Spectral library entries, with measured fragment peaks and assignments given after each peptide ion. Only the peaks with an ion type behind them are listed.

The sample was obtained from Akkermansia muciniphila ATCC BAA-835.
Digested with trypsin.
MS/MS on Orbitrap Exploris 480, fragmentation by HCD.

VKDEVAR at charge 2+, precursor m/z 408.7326
    ion at 101.1076, 17 [imm K]
    ion at 112.0872, 12 [imm R-NH3]
    ion at 158.0925, 17 [y_1-NH3]
    ion at 175.1191, 108 [y_1]
    ion at 211.1451, 16 [b_2-NH3]
    ion at 228.1707, 42 [b_2]
    ion at 229.1296, 22 [y_2-NH3]
    ion at 244.1306, 15 [KD internal]
    ion at 245.0779, 23 [DE internal]
    ion at 246.1555, 27 [y_2]
    ion at 343.1990, 18 [b_3]
    ion at 344.1460, 19 [DEV internal]
    ion at 345.2256, 60 [y_3]
    ion at 350.1938, 18 [y_6-H2O++]
    ion at 350.6848, 126 [y_6-NH3++]
    ion at 359.1981, 338 [y_6++]
    ion at 400.2205, 41 [p-NH3++]
    ion at 456.2544, 15 [y_4-H2O]
    ion at 474.2675, 176 [y_4]
    ion at 571.2896, 13 [y_5-H2O]
    ion at 572.2719, 25 [y_5-NH3]
    ion at 589.2936, 1000 [y_5]
    ion at 717.3883, 172 [y_6]
Assignment confidence: 99%